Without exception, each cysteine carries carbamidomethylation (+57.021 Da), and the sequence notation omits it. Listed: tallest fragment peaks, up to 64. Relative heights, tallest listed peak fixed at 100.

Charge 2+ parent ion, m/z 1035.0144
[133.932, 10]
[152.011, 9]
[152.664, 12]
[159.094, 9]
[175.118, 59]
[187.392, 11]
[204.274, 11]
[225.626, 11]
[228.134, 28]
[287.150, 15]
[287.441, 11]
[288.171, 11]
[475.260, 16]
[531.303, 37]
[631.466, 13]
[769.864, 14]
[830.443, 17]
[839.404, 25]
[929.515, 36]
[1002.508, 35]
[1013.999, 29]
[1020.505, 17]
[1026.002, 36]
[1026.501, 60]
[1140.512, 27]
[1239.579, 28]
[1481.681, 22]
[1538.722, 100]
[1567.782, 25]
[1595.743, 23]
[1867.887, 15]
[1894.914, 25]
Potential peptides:
1. GAVFRP[Oxidation]GM[Oxidation]YEVGGQINSVR - 35%
2. anything else - 65%
Measured neutral mass: 2068.014 Da
Peak assignments: y14 at 1538.722 | precursor-NH3 2+ at 1026.501 | y1 at 175.118 | b5 at 531.303 | y9 at 929.515 | precursor-H2O 2+ at 1026.002 | b3 at 228.134 | b11 at 1239.579 | b10 at 1140.512 | y15-NH3 2+ at 839.404 | b18 at 1894.914 | b14 at 1481.681 | y8 at 830.443 | y4 at 475.260 | y14 2+ at 769.864

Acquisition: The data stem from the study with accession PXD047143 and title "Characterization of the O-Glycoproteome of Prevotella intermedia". The sample comes from Prevotella intermedia ATCC 25611 = DSM 20706. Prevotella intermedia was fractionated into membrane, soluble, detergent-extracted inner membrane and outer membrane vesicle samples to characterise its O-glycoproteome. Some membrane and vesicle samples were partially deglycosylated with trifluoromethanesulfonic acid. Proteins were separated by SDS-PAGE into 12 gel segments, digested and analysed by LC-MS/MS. Experimental condition: strain: ATCC 25611. Protease: trypsin. Spectrometer: Orbitrap Fusion Lumos.